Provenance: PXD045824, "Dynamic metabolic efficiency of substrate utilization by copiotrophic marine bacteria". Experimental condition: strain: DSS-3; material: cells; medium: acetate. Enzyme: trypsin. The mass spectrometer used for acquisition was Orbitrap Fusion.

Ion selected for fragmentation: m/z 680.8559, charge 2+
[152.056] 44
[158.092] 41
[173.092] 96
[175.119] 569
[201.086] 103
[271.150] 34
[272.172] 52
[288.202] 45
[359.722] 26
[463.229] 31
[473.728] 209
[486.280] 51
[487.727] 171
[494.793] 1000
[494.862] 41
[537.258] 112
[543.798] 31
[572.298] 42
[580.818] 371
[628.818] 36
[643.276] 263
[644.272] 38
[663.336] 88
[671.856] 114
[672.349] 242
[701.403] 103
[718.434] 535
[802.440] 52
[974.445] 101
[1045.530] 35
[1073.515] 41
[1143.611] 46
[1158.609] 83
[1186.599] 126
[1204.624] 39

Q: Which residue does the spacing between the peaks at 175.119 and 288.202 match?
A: The gap amounts to 113.083; the matching residue is leucine or isoleucine (L/I) at residue mass 113.084.

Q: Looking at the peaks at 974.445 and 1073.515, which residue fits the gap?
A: The gap equals 99.070 and corresponds to valine (V), which has a residue mass of 99.068.

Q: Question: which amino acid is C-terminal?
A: Arginine, symbol R.

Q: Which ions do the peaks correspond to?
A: y1 +R at 175.12, y2 +L at 288.20, y6 at 718.43, y6++ at 359.72, y8++ +NR at 494.79, y10++ +GD at 580.82, b2 +AE at 201.09, b6 at 643.28, b9 +PPH at 974.45, b9++ at 487.73, b10 +V at 1073.52, b10++ at 537.26, b11 +L at 1186.60, y1-NH3 at 158.09, y6-NH3 at 701.40, y8-NH3++ at 486.28, y9-NH3++ at 543.80, y10-NH3 at 1143.61, y10-NH3++ at 572.30, a2 at 173.09, precursor-H2O++ at 671.86, precursor-NH3++ at 672.35, internal-NR at 271.15

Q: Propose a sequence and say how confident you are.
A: AEGDNRPPHVLR
Confidence: 0.99